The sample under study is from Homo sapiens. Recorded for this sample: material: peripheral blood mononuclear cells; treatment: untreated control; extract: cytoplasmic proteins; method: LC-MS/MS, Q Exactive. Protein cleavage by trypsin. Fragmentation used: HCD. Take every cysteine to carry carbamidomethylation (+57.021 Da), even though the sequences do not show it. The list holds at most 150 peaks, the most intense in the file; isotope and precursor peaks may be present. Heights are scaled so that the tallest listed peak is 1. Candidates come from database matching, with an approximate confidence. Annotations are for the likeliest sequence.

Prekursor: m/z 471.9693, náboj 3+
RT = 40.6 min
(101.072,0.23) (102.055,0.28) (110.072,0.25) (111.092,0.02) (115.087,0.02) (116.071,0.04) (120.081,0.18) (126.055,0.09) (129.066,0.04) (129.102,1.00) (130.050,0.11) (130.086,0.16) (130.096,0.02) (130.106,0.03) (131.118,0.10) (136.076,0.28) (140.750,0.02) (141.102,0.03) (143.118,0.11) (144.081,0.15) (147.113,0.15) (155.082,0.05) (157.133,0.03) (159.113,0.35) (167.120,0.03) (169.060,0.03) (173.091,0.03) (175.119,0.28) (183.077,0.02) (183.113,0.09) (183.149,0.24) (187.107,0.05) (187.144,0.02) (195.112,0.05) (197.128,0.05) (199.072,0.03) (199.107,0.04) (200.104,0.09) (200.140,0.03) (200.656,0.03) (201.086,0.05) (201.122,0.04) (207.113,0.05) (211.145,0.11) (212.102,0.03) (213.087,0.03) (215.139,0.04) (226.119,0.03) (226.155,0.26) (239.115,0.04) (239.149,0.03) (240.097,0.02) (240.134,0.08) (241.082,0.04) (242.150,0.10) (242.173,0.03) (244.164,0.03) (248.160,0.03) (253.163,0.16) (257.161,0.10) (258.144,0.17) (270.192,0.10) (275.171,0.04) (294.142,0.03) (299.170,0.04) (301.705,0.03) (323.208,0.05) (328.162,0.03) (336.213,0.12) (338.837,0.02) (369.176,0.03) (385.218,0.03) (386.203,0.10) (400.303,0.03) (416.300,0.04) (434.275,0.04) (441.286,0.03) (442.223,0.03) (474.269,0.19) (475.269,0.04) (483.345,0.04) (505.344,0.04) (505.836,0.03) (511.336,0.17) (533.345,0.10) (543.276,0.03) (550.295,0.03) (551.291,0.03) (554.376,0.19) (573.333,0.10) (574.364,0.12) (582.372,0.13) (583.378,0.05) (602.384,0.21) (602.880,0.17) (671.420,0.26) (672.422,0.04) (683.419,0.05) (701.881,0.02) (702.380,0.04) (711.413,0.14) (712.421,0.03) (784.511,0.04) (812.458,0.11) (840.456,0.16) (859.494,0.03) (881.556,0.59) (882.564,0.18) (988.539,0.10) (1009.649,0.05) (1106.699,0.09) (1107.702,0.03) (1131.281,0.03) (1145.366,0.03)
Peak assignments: 175.119 is y1 +R | 416.300 is y3 +LK | 574.364 is y5 +GT | 671.420 is y6 +P | 336.213 is y6 2+ | 784.511 is y7 +L | 881.556 is y8 +P | 441.286 is y8 2+ | 1009.649 is y9 +K | 1106.699 is y10 +P | 602.384 is y11 2+ +P | 434.275 is y12 3+ +P | 211.145 is b2 +LP | 533.345 is b5 +PPK | 200.140 is y3-NH3 2+ | 183.149 is a2 | 323.208 is int PPK | 602.880 is y11 2+ 13C | 672.422 is y6 13C | 882.564 is y8 13C | 1107.702 is y10 13C
Peptide: LPPPKPLPGTLKR
Match confidence: 99%
Formula: C67H116N18O15
Precursor error: -0.5 ppm
Cleavages seen: 10 of 12
Organism: Homo sapiens
Precursor neutral mass: 1412.886 Da